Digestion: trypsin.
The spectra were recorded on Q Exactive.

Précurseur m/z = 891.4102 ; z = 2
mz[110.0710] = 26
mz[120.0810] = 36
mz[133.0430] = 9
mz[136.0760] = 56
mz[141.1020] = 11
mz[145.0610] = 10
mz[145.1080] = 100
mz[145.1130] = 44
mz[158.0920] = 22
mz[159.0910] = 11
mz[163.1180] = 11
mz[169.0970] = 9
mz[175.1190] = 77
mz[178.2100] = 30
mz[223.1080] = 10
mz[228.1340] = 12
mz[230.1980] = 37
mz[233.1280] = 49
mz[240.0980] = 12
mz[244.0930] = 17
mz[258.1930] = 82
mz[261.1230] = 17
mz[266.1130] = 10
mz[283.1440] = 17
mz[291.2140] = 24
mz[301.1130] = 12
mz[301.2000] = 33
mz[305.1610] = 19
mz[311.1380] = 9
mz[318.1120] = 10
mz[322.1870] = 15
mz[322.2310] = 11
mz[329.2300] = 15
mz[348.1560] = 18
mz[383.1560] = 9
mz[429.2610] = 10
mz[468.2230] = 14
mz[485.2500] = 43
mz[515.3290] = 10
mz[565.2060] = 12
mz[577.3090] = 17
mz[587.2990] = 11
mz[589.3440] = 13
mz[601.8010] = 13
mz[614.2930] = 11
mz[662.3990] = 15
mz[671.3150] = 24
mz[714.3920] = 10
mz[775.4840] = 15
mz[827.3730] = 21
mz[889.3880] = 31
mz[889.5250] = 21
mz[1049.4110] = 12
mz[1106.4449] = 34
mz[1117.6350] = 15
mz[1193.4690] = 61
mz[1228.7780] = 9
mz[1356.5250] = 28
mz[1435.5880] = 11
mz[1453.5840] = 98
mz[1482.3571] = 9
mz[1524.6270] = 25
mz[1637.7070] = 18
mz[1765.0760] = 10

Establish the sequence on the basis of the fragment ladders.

The precursor sits at m/z 891.4102 with charge 2+, so the neutral mass is 1780.806 Da.

y ladder, read from the C-terminal end, beginning with water plus a proton (19.018):
y1 175.1190: +156.1012 = R
y2 322.1870: +147.0680 = F
y3 485.2500: +163.0630 = Y
y4 614.2930: +129.0430 = E
y5 671.3150: +57.0220 = G
y7 889.3880: +218.0730 = a gap consistent with A + M(+15.99), or M + S
y8 1049.4110: +160.0230 = C(+57.02)
y9 1106.4449: +57.0339 = G
y10 1193.4690: +87.0241 = S
y11 1356.5250: +163.0560 = Y
y12 1453.5840: +97.0590 = P
y13 1524.6270: +71.0430 = A
MH+ exceeds the last y ion by 257.19, corresponding to L/I with the terminal +144.10

Start at 1.007 (a proton) and follow the b series from the N-terminus:
b1 258.1930: +257.1857 = L/I with the terminal +144.10
b2 329.2300: +71.0370 = A
b4 589.3440: +260.1140 = a gap consistent with L/I + M(+15.99), or P + Y

Result: (itraq4)-LAPYSGC(cam)[218.0730 Da]GEYFR, incomplete where a mass is shown. L is written for L/I.

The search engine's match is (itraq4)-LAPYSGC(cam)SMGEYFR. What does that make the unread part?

SM weighs 218.073, for the gap of 218.0730.
Whole peptide: calculated 1780.803 Da, measured 1780.806.

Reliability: very strong, 99%
Marked peaks:
- y1, 175.1190
- y2, 322.1870
- y3, 485.2500
- y4, 614.2930
- y5, 671.3150
- y7, 889.3880
- y8, 1049.4110
- y9, 1106.4449
- y10, 1193.4690
- y11, 1356.5250
- y12, 1453.5840
- y13, 1524.6270
- b1, 258.1930
- b2, 329.2300
- b4, 589.3440
- y1-NH3, 158.0920
- y2-NH3, 305.1610
- y3-NH3, 468.2230
- y12-H2O, 1435.5880
- a1, 230.1980
- int AP-CO, 141.1020
- int SG, 145.0610
- int AP, 169.0970
- int PY-CO, 233.1280
- int PY, 261.1230
- int YF-CO, 283.1440
- int YF, 311.1380
- int MGE, 318.1120
- int PYS, 348.1560
- int PYSGC(cam), 565.2060
- Imm-F, 120.0810
- Imm-C(cam), 133.0430
- Imm-Y, 136.0760
- whole tag, 145.1080